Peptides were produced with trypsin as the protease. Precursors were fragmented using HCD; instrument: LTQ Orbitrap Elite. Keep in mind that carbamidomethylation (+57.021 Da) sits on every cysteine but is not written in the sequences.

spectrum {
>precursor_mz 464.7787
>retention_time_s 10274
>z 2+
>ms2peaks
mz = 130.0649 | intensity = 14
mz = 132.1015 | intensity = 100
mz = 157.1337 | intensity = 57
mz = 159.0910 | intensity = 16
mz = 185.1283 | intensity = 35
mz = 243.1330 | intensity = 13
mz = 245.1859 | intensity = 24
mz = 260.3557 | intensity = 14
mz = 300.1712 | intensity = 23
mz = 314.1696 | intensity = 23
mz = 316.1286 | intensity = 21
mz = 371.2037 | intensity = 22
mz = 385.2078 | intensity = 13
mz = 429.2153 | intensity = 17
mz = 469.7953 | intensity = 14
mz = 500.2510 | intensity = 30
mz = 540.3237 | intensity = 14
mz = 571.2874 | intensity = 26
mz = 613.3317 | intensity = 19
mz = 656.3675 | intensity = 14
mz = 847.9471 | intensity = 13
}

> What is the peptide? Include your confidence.
ALEWLALI
Confidence: near certain
Other candidates: none in contention

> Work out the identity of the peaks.
y1 132.1015
a2 157.1337
imm W 159.0910
b2 185.1283
int. LE 243.1330
y2 245.1859
int. WL 300.1712
b3 314.1696
int. EW 316.1286
int. LEW 429.2153
b4 500.2510
b5 613.3317

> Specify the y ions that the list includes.
y1 and y2.

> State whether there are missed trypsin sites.
None were missed.

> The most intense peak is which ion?
At m/z 132.1015 the ion is y1, which denotes the last residue (I), charge 1+.